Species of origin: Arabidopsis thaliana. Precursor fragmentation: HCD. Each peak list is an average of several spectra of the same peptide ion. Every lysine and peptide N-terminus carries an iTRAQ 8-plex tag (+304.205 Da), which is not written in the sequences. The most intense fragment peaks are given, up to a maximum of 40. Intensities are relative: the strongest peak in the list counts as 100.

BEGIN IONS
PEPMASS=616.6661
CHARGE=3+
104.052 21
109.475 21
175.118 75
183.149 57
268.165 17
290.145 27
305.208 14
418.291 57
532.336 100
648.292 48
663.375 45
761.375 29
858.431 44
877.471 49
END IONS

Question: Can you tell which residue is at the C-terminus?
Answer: Arginine, R.

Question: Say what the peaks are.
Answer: y1 +R at 175.118, y2 +D at 290.145, y6 at 648.292, y7 +L at 761.375, y8 +P at 858.431, b1 +I at 418.291, b2 +N at 532.336, b3 +M at 663.375, b5 +VD at 877.471, int PLG at 268.165, immonium M at 104.052, whole tag at 305.208

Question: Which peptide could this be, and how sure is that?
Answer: INMVDLPLGATEDR
Match probability: 99%